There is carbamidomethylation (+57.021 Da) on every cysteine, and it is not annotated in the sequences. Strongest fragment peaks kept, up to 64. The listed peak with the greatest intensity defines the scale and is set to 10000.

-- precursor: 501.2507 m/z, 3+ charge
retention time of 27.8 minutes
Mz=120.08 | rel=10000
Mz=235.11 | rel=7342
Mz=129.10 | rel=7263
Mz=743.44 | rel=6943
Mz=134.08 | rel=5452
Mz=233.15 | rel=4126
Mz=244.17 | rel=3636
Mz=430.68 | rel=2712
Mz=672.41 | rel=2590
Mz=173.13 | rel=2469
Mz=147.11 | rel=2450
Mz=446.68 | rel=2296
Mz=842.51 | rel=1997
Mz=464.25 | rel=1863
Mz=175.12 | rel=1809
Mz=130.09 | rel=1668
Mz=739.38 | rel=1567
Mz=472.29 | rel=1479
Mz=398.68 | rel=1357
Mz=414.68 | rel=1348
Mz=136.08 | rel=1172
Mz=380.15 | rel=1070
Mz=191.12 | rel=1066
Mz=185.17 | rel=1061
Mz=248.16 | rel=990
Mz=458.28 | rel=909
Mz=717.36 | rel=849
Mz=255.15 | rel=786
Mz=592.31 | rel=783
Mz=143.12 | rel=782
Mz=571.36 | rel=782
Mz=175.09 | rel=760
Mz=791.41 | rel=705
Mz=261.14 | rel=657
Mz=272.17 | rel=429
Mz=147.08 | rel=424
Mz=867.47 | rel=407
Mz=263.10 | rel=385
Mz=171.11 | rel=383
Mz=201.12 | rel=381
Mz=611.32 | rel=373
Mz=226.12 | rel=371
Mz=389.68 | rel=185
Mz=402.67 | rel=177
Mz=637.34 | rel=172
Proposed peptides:
1. DFEDKKFACLTK (confidence 0.99)
Formula: C67H104N16O21S
Precursor mass error: +1.3 ppm
Share of listed intensity explained: 39%
Backbone bonds with an ion: 7 of 11
Source protein: Heat shock protein 83-1 (LMXM_32_0312, E9B3L2)
Protein positions: 507-518
Residues the ladder does not order: D1-F2, E3-K5, C9-L10
Matched peaks: Imm-F = 120.08, y1-H2O = 129.10, y1-NH3 = 130.09, y1 = 147.11, a2 = 235.11, y2 = 248.16, y4 2+ = 261.14, b2 = 263.10, y5 = 592.31, y10-H2O 2+ = 611.32, y6 = 739.38, y7 = 867.47

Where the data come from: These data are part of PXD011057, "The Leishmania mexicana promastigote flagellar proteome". The sample analysed here came from Leishmania mexicana MHOM/GT/2001/U1103. Recorded for this sample: run type: fraction series; time: promastigote stage; material: deflagellated cell bodies; extract: detergent-soluble (1% octylglucoside supernatant); fraction: gel slice 3. Proteins were proteolysed with trypsin. Acquired on Q Exactive.